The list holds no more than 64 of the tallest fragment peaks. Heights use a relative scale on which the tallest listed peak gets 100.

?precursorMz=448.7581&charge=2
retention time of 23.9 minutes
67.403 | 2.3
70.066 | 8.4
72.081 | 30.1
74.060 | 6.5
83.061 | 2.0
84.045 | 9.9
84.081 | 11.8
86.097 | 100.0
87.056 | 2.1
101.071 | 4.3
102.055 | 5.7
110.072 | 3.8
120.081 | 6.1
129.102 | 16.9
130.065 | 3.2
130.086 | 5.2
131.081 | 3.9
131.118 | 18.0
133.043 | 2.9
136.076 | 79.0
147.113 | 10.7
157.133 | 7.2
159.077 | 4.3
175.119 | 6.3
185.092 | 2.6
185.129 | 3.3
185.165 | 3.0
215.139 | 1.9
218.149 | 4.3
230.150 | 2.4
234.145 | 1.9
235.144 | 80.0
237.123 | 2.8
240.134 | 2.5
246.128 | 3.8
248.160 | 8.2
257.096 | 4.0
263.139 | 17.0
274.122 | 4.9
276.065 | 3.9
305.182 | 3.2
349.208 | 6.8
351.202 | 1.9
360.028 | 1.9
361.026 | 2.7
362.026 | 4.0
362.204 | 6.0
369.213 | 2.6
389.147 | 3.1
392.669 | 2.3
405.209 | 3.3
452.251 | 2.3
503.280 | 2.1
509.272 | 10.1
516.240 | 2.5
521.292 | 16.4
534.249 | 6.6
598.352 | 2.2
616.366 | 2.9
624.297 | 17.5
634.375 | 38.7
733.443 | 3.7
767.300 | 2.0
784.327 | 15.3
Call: YVIATTTK
Confidence: 0.99
Calculated mass: 895.5015 Da
Error: +0.2 ppm
Matched intensity: 68%
Cleavages seen: 6 of 7
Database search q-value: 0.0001
Organism: Toxoplasma gondii
Measured neutral mass: 895.502 Da
Residues whose order the peaks leave open: A4-T5
Fragment matches:
86.097,imm L/I
235.144,a2
136.076,imm Y
634.375,y6
72.081,imm V
263.139,b2
129.102,y1-H2O
521.292,y5
84.081,imm K-NH3
147.113,y1
248.160,y2
157.133,int. IA-CO
349.208,y3
74.060,imm T
130.086,y1-NH3
733.443,y7
185.129,int. IA
616.366,y6-H2O
230.150,y2-H2O
503.280,y5-H2O
Another precursor seems to contribute: LC[+57.0215]DFGSAK/2 at m/z 449.21, with y2 218.149, b2 274.122, y3 305.182, y4 362.204, b3 389.147, y5 509.272, y6 624.297, y7 784.327

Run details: Sample source (organism): Toxoplasma gondii GT1. Digestion was done with trypsin. Which instrument? Q Exactive Plus.